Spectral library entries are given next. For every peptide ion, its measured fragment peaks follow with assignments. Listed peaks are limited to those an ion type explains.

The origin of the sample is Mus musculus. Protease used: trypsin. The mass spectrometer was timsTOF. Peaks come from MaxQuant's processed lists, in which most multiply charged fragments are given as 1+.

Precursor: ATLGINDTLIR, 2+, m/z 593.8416
86.097[100%] (immonium L/I)
87.056[4%] (immonium N)
143.118[8%] (int LG-CO)
145.097[6%] (a2)
155.082[5%] (b2-H2O)
171.113[6%] (int LG)
173.092[9%] (b2)
175.119[10%] (y1)
187.144[7%] (int TL-CO)
189.087[3%] (int DT-CO)
197.129[6%] (int TL-H2O)
200.140[4%] (int IN-CO)
215.139[10%] (int TL)
217.082[4%] (int DT)
228.135[3%] (int IN)
230.077[5%] (int ND)
268.165[6%] (b3-H2O)
343.198[5%] (b4)
502.336[7%] (y4)
617.364[4%] (y5)
731.405[24%] (y6)
844.491[7%] (y7)
901.510[32%] (y8)
1014.593[7%] (y9)
Confidence: 99%